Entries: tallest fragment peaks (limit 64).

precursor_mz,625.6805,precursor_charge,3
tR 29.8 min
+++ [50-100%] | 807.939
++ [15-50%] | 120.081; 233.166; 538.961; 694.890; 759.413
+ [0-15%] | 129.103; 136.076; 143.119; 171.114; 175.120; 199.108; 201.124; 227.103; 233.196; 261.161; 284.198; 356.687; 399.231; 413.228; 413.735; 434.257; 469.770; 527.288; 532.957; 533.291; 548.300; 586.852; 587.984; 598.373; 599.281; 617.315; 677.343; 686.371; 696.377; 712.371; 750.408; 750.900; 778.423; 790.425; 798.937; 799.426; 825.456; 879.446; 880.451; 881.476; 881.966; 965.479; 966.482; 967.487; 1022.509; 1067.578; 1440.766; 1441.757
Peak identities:
mz,ion
175.12,y1
434.26,y3
548.30,y4
677.34,y5
790.43,y6
586.85,y9²⁺
694.89,y11²⁺
759.41,y12²⁺
807.94,y13²⁺
538.96,y13³⁺
881.48,y14²⁺
587.98,y14³⁺
261.16,b2
686.37,y11-NH3²⁺
750.41,y12-H2O²⁺
750.90,y12-NH3²⁺
798.94,y13-H2O²⁺
799.43,y13-NH3²⁺
233.17,a2
199.11,internal PE-CO
227.10,internal PE
599.28,internal PETDR
120.08,immonium F
Assignment: LFPETDRLIIENMKR
Confidence: 0.99
Close rivals: n/a
Modifications: none | Precursor mass error: +6.0 ppm | Intensity explained: 82% | Source protein: SEC-C motif-containing protein (SAMN02745219_03519, A0A1M6MT38)

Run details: This sample is of Desulfofundulus sp. TPOSR origin. Peptides were generated by digestion with trypsin. Recorded with HCD fragmentation (instrument: Orbitrap Exploris 480).